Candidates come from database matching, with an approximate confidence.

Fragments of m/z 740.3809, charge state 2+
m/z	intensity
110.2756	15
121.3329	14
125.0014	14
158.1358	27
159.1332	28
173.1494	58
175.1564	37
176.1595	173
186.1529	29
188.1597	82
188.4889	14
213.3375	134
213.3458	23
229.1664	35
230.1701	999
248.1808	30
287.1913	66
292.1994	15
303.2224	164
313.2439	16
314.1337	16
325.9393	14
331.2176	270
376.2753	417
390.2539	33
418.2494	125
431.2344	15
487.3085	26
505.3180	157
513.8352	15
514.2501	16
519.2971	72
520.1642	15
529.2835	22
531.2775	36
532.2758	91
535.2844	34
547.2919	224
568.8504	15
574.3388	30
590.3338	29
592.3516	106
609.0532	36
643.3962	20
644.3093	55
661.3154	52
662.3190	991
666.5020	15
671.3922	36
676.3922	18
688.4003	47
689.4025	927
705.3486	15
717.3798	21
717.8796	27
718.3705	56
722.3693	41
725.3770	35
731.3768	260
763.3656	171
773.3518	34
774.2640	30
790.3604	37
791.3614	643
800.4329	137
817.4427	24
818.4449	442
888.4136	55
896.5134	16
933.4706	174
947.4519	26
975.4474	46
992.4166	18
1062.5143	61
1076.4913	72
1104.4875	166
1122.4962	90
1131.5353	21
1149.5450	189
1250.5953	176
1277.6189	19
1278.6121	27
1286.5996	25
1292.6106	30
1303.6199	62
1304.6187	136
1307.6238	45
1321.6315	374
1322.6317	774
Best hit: [TMT6plex]-TSEDEPSEK[TMT6plex]
Reliability: confident, 99%
Monoisotopic mass: 1478.7506 Da
Explained intensity: 68%
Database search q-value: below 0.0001
Order not fixed by the main ion series: none
Assignments:
m/z 230.1701: cleaved tag
m/z 303.2224: a1
m/z 314.1337: internal-EPS
m/z 331.2176: b1
m/z 376.2753: y1
m/z 390.2539: a2
m/z 418.2494: b2
m/z 487.3085: y2-H2O
m/z 505.3180: y2
m/z 519.2971: a3
m/z 529.2835: b3-H2O
m/z 547.2919: b3
m/z 574.3388: y3-H2O
m/z 592.3516: y3
m/z 644.3093: b4-H2O
m/z 662.3190: b4
m/z 671.3922: y4-H2O
m/z 689.4025: y4
m/z 731.3768: parent-H2O++
m/z 763.3656: a5
m/z 773.3518: b5-H2O
m/z 791.3614: b5
m/z 800.4329: y5-H2O
m/z 818.4449: y5
m/z 888.4136: b6
m/z 933.4706: y6
m/z 947.4519: a7
m/z 975.4474: b7
m/z 1062.5143: y7
m/z 1076.4913: a8
m/z 1104.4875: b8
m/z 1131.5353: y8-H2O
m/z 1149.5450: y8

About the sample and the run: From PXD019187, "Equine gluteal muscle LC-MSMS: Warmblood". The sample was taken from Equus caballus. Sample details: strain: Warmblood; material: gluteus medius muscle; mixed groups: myofibrillar myopathy and control horses in one TMT10 set; extract: RIPA buffer protein extract, tryptic peptides. For digestion, trypsin was used. Source instrument: Q Exactive HF.